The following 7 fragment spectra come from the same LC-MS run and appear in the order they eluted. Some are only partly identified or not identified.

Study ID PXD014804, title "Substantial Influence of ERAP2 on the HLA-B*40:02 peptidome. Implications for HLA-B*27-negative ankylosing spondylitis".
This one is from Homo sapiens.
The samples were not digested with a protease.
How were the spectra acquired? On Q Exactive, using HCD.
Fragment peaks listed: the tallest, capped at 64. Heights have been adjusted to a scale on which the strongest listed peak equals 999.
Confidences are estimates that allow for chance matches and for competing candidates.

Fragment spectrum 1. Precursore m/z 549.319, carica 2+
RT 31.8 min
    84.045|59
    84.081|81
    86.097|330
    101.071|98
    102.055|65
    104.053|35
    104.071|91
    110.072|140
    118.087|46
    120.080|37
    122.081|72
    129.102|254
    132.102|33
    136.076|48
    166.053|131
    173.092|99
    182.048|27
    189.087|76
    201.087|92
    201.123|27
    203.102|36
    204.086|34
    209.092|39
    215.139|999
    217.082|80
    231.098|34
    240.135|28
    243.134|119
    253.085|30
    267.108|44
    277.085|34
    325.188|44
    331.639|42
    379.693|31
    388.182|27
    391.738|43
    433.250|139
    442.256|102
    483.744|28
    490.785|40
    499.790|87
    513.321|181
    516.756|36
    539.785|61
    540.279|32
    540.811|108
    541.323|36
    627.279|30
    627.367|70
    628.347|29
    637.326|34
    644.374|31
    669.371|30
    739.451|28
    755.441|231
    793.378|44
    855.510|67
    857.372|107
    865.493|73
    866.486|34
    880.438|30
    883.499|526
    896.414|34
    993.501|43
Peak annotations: [(118.087, "y1"), (215.139, "y2"), (755.441, "b6"), (883.499, "b7"), (442.256, "b7 2+"), (490.785, "b8 2+"), (325.188, "y3-H2O"), (865.493, "b7-H2O"), (433.250, "b7-H2O 2+"), (855.510, "a7"), (540.811, "prec-NH3 2+"), (243.134, "internal LE"), (84.045, "imm. E-H2O"), (84.081, "imm. K-NH3"), (86.097, "imm. L/I"), (101.071, "imm. Q"), (102.055, "imm. E")]
Best match: REVLEKQPV, possible, 45%; other, possible, 55%
Measured neutral mass: 1096.623 Da

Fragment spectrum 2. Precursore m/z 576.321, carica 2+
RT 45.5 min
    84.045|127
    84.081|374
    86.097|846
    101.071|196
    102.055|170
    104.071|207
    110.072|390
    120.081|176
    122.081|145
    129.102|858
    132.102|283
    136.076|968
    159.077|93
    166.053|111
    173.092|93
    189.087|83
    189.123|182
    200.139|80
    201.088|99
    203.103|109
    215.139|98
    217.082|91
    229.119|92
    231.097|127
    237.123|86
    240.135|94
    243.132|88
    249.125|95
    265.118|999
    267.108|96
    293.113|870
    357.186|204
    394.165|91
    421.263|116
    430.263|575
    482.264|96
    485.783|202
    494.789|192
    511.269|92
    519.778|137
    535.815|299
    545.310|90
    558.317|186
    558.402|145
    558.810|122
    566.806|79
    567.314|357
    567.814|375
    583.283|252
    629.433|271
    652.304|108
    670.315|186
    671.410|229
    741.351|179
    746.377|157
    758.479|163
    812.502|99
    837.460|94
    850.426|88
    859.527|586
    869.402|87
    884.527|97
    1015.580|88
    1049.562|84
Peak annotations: [(132.102, "y1"), (189.123, "y2"), (558.402, "y5"), (629.433, "y6"), (758.479, "y7"), (859.527, "y8"), (430.263, "y8 2+"), (494.789, "y9 2+"), (293.113, "b2"), (394.165, "b3"), (850.426, "b7"), (482.264, "b8 2+"), (421.263, "y8-H2O 2+"), (485.783, "y9-H2O 2+"), (265.118, "a2"), (567.314, "prec-H2O 2+"), (567.814, "prec-NH3 2+"), (173.092, "internal EA-CO"), (200.139, "internal AK"), (201.088, "internal EA"), (203.103, "internal ET-CO"), (231.097, "internal ET"), (84.045, "imm. E-H2O"), (84.081, "imm. K-NH3"), (86.097, "imm. L/I"), (102.055, "imm. E"), (136.076, "imm. Y")]
Best match: YETEAKKIGL, confident, 99%
Monoisotopic mass: 1150.6234 Da | Measured neutral mass: 1150.627 Da

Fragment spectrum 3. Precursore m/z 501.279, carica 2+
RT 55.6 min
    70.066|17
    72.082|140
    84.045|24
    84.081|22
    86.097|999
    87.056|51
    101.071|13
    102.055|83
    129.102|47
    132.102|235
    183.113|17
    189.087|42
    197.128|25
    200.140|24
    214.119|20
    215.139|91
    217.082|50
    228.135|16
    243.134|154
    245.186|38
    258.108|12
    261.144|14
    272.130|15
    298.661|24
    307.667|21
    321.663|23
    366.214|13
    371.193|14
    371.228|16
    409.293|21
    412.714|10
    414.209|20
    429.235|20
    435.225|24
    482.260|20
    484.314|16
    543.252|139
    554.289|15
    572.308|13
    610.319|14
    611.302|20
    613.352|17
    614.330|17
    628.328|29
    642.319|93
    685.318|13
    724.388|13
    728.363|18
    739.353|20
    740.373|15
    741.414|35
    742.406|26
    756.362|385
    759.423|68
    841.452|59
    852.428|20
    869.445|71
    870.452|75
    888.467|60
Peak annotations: [(132.102, "y1"), (261.144, "y2"), (759.423, "y6"), (888.467, "y7"), (243.134, "b2"), (371.228, "b3"), (484.314, "b4"), (613.352, "b5"), (741.414, "b6"), (870.452, "b7"), (371.193, "y3-H2O"), (724.388, "b6-NH3"), (215.139, "a2"), (258.108, "internal EQ"), (84.045, "imm. E-H2O"), (84.081, "imm. K-NH3"), (86.097, "imm. L/I"), (101.071, "imm. Q"), (102.055, "imm. E")]
Best match: IEKLEQEL, possible, 50%; LEQEKLEL, possible, 45%
Another sequence also explains some of the peaks.
Measured neutral mass: 1000.543 Da

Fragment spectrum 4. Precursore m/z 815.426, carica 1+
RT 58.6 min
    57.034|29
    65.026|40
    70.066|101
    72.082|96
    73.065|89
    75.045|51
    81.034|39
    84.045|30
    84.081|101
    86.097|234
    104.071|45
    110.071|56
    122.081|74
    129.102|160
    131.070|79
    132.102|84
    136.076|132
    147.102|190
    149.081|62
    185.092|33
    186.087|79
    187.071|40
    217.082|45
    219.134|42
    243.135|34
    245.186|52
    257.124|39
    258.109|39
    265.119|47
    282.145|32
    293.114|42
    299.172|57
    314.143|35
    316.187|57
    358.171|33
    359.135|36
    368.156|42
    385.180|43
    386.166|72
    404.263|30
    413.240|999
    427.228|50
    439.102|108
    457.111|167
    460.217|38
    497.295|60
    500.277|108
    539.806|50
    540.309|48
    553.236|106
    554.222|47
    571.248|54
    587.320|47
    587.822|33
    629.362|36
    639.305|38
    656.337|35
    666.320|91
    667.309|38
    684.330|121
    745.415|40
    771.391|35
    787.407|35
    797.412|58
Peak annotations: [(132.102, "y1"), (245.186, "y2"), (629.362, "y6"), (187.071, "b2"), (258.109, "b3"), (386.166, "b4"), (571.248, "b6"), (684.330, "b7"), (413.240, "y4-NH3"), (368.156, "b4-H2O"), (553.236, "b6-H2O"), (554.222, "b6-NH3"), (666.320, "b7-H2O"), (667.309, "b7-NH3"), (358.171, "a4"), (656.337, "a7"), (797.412, "prec-H2O"), (186.087, "internal QG"), (257.124, "internal QQ"), (299.172, "internal QGL"), (314.143, "internal QQG"), (427.228, "internal QQGL"), (84.045, "imm. E-H2O"), (86.097, "imm. L/I")]
Best match: EGAQQGLL, likely, 80%; GEAGAGQLL, unlikely, 5%; other, unlikely, 15%
Another sequence also explains some of the peaks.
Measured neutral mass: 814.419 Da

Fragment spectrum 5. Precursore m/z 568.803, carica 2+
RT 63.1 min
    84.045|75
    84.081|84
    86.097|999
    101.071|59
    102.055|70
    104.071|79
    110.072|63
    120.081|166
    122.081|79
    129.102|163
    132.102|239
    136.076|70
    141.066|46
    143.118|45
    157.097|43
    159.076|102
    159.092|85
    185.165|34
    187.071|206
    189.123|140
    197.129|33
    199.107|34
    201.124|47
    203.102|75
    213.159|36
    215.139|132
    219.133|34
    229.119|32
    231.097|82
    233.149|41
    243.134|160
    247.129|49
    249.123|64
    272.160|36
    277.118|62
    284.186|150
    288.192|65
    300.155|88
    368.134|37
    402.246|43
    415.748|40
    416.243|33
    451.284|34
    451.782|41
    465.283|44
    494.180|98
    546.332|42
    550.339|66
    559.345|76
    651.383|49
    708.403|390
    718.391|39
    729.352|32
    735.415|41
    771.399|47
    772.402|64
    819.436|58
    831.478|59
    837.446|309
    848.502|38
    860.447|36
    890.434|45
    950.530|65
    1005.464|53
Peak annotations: [(132.102, "y1"), (550.339, "y4"), (651.383, "y5"), (708.403, "y6"), (837.446, "y7"), (950.530, "y8"), (187.071, "b2"), (300.155, "b3"), (213.159, "y2-H2O"), (819.436, "y7-H2O"), (159.076, "a2"), (272.160, "a3"), (215.139, "internal EI-CO"), (243.134, "internal EI"), (84.045, "imm. E-H2O"), (86.097, "imm. L/I"), (102.055, "imm. E"), (136.076, "imm. Y")]
Best match: GEIEGTYRVL, confident, 99%
Monoisotopic mass: 1135.5873 Da | Measured neutral mass: 1135.591 Da

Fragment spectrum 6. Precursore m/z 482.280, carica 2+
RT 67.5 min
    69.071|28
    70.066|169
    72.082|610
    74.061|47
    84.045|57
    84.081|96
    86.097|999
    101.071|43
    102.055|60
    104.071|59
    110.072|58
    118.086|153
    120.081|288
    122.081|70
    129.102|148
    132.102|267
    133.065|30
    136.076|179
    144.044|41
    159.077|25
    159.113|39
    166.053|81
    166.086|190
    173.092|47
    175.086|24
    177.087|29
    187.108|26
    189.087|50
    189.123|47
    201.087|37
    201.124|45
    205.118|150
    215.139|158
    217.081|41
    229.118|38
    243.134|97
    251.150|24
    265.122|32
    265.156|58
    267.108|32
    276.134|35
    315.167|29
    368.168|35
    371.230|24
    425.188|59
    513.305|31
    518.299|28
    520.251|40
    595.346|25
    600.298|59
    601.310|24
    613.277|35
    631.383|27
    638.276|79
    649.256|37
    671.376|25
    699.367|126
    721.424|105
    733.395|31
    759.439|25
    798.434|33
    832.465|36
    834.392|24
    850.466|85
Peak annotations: [(118.086, "y1"), (205.118, "y2"), (721.424, "y6"), (850.466, "y7"), (243.134, "b2"), (371.230, "b3"), (631.383, "b5"), (759.439, "b6"), (187.108, "y2-H2O"), (315.167, "y3-H2O"), (215.139, "a2"), (276.134, "internal FQ"), (518.299, "internal EKLF"), (72.082, "imm. V"), (84.045, "imm. E-H2O"), (84.081, "imm. K-NH3"), (86.097, "imm. L/I"), (101.071, "imm. Q"), (102.055, "imm. E"), (120.081, "imm. F")]
Best match: IEKLFQSV, confident, 99%
Monoisotopic mass: 962.5437 Da | Measured neutral mass: 962.545 Da

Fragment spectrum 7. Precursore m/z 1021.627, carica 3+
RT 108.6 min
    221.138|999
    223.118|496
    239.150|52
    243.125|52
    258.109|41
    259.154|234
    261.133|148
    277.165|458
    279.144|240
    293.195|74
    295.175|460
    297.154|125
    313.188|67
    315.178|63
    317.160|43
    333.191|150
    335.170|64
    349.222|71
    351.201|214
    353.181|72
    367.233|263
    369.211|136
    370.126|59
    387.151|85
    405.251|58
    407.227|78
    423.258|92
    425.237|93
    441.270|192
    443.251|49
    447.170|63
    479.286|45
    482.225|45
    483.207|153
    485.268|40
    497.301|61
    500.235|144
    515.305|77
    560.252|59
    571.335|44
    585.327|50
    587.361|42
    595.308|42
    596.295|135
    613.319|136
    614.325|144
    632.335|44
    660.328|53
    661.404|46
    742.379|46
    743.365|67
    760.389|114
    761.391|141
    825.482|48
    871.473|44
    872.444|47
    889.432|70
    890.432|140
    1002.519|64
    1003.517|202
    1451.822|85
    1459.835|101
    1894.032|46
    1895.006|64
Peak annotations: no ion series assigned
Best match: unknown
Measured neutral mass: 3061.859 Da